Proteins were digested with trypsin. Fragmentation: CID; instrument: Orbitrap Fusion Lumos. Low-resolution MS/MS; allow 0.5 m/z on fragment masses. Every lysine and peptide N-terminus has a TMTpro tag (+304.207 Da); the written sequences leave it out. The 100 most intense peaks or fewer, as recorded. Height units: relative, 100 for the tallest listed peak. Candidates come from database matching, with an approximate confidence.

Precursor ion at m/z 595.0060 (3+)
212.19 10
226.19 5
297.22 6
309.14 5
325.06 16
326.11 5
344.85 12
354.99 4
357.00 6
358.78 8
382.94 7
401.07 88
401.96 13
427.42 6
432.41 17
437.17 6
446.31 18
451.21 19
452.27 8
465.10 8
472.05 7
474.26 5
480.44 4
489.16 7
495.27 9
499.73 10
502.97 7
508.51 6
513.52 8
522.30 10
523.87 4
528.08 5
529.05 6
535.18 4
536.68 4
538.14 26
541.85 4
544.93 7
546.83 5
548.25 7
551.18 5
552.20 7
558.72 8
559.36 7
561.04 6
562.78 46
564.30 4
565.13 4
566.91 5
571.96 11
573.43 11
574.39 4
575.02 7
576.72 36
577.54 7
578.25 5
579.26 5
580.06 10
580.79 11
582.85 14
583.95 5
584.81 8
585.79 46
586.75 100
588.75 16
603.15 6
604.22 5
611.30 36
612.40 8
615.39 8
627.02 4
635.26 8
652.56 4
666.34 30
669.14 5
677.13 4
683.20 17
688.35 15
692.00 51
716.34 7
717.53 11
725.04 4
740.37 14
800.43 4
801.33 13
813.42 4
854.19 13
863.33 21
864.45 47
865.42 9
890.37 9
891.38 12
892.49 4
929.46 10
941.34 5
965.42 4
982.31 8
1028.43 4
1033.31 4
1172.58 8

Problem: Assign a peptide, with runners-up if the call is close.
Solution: ALQALQNEPIPER, probability 99%

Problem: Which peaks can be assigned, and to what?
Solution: y3 +PER 401.07 | y5 +PI 611.30 | y7 +NE 854.19 | y8 +Q 982.31 | y9^2+ +L 548.25 | b2 +AL 489.16 | b4 +QA 688.35 | b4^2+ 344.85 | b5 +L 801.33 | b6 +Q 929.46 | b7^2+ +N 522.30 | b8 +E 1172.58 | b8^2+ 586.75 | b9^2+ +P 635.26 | b10^2+ +I 692.00 | y6 or b11^2+ 740.37 | y3 M+1 401.96 | y5 M+1 612.40

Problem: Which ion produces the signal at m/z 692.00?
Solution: The peak at m/z 692.00 belongs to b10^2+, i.e. the first 10 residues (ALQALQNEPI), charge 2+.

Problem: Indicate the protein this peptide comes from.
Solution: Double-stranded RNA-binding protein Staufen homolog 2 (STAU2, Q9NUL3), residues 175 to 187.

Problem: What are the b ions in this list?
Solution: b2, b4, b5, b6, b7, b8, b9 and b10.